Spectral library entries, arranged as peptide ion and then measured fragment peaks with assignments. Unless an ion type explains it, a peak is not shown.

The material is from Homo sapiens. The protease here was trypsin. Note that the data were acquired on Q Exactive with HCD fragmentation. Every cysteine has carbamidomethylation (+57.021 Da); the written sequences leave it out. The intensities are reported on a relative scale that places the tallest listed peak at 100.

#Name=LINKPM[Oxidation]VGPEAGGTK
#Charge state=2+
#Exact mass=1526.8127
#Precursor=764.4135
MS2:
129.102/48 = y1-H2O,
130.086/13 = y1-NH3,
147.113/24 = y1,
199.180/37 = a2,
227.175/25 = b2,
341.218/23 = b3,
433.239/12 = y5,
530.260/14 = y11^2,
594.306/15 = y12^2,
651.328/18 = y13^2,
659.331/9 = y7,
716.356/26 = y8,
732.414/26 = precursor-CH4SO^2,
815.425/17 = y9,
995.512/82 = y11-CH4SO,
1059.511/100 = y11
END
Certainty: high, 99%

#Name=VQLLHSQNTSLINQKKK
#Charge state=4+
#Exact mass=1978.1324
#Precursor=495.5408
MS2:
101.071/14 = imm(Q),
110.071/51 = imm(H),
129.102/100 = y1-H2O,
130.086/17 = y1-NH3,
147.113/27 = y1,
211.108/12 = b2-NH3,
228.134/29 = b2,
275.208/25 = y2,
371.204/9 = internal-NQK,
509.287/9 = y13^3,
645.403/24 = y5,
694.896/8 = y12^2,
758.486/15 = y6,
763.425/8 = y13^2,
763.924/8 = y13^2 M+1,
871.572/10 = y7
END
Certainty: high, 99%

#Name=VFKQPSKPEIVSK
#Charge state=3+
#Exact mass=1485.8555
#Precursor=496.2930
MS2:
101.071/4 = imm(Q),
102.055/4 = imm(E),
120.081/69 = imm(F),
129.102/100 = y1-H2O,
130.086/10 = y1-NH3,
147.113/14 = y1,
185.092/4 = internal-PS,
199.108/4 = internal-PE-CO,
216.134/14 = y2-H2O,
219.149/36 = a2,
227.102/9 = internal-PE,
234.145/20 = y2,
247.144/5 = b2,
257.161/4 = internal-KQ,
276.170/14 = internal-FK,
313.187/16 = internal-PSK,
333.213/7 = y3,
336.700/19 = y6^2,
340.186/8 = internal-PEI,
375.238/3 = b3,
404.228/14 = internal-FKQ,
414.246/4 = y11^3,
439.254/6 = internal-PEIV,
446.298/7 = y4,
463.269/5 = y12^3,
485.286/3 = b4-H2O,
492.789/18 = y9^2,
503.296/9 = b4,
547.813/18 = y10-H2O^2,
548.307/24 = y10-NH3^2,
556.815/3 = y10^2,
575.340/3 = y5,
620.865/13 = y11^2,
652.366/3 = internal-PSKPEI,
672.391/36 = y6,
694.399/13 = y12^2,
800.485/5 = y7,
887.519/5 = y8,
966.553/3 = y9-H2O,
984.570/46 = y9,
1095.600/6 = y10-NH3,
1154.655/3 = b10
END
Certainty: high, 99%

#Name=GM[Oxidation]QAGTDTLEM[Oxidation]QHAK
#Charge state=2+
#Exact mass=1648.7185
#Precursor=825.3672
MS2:
101.071/25 = imm(Q),
141.066/12 = b2-CH4SO,
147.112/6 = y1,
172.108/8 = internal-QA-CO,
200.103/15 = internal-QA,
205.064/49 = b2,
209.103/6 = internal-HA,
218.150/15 = y2,
269.124/30 = b3-CH4SO,
276.101/11 = internal-M[Oxidation]Q,
305.126/7 = a3,
333.122/64 = b3,
340.161/13 = b4-CH4SO,
355.208/24 = y3,
376.164/10 = a4,
387.132/7 = b4-NH3,
404.159/35 = b4,
483.266/13 = y4,
566.303/14 = y5-CH4SO,
630.301/26 = y5,
659.308/9 = y12^2,
695.345/15 = y6-CH4SO,
714.331/19 = y13-H2O^2,
714.827/26 = y13-NH3^2,
723.336/9 = y13^2,
759.343/34 = y6,
793.365/27 = precursor-CH4SO^2,
808.430/12 = y7-CH4SO,
816.359/8 = precursor-H2O^2,
872.428/26 = y7,
909.476/22 = y8-CH4SO,
973.475/42 = y8,
1024.503/21 = y9-CH4SO,
1088.501/38 = y9,
1125.551/18 = y10-CH4SO,
1182.573/63 = y11-CH4SO,
1189.549/28 = y10,
1228.560/23 = y11-H2O,
1246.570/100 = y11,
1253.610/32 = y12-CH4SO,
1299.597/11 = y12-H2O,
1317.608/49 = y12,
1428.644/14 = y13-NH3,
1445.665/6 = y13
END
Certainty: high, 99%

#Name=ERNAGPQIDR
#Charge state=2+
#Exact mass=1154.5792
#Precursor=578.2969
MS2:
112.087/8 = imm(R-NH3),
158.092/7 = y1-NH3,
175.119/100 = y1,
226.118/9 = internal-PQ,
269.124/15 = b2-NH3,
273.119/12 = y2-NH3,
286.151/12 = b2,
290.146/8 = y2,
383.165/5 = b3-NH3,
400.192/5 = b3,
403.229/5 = y3,
471.229/6 = b4,
504.769/5 = y9-H2O^2,
505.261/12 = y9-NH3^2,
513.775/82 = y9^2,
528.250/13 = b5,
569.290/93 = precursor-H2O^2,
628.340/19 = y5,
685.361/35 = y6,
725.366/5 = a7,
753.362/17 = b7,
756.398/25 = y7,
838.450/7 = a8,
853.415/7 = y8-NH3,
866.448/11 = b8,
870.440/41 = y8,
963.460/7 = b9-H2O,
981.471/87 = b9,
1008.535/6 = y9-H2O
END
Certainty: high, 99%

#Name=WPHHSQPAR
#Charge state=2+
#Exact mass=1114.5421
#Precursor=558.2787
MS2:
110.071/45 = imm(H),
159.092/14 = imm(W),
175.119/18 = y1,
207.124/3 = internal-PH-CO,
225.098/2 = internal-HS,
235.119/15 = internal-PH,
247.130/6 = internal-HH-CO,
256.144/6 = a2,
275.125/23 = internal-HH,
284.139/4 = b2,
326.182/7 = y3-NH3,
339.178/10 = y6-H2O^2,
343.208/11 = y3,
348.182/44 = y6^2,
353.156/2 = internal-HSQ,
372.178/2 = internal-PHH,
403.187/15 = b3-H2O,
407.706/16 = y7-H2O^2,
416.712/100 = y7^2,
421.198/8 = b3,
456.235/5 = y8-H2O^2,
465.238/26 = y8^2,
471.267/8 = y4,
490.216/2 = internal-HHSQ,
540.290/2 = y5-H2O,
549.272/11 = precursor-H2O^2,
549.765/50 = precursor-NH3^2,
677.346/2 = y6-H2O,
678.329/3 = y6-NH3,
695.357/88 = y6,
756.320/4 = b6-NH3,
815.389/2 = y7-NH3,
832.416/39 = y7,
929.469/9 = y8
END
Certainty: high, 99%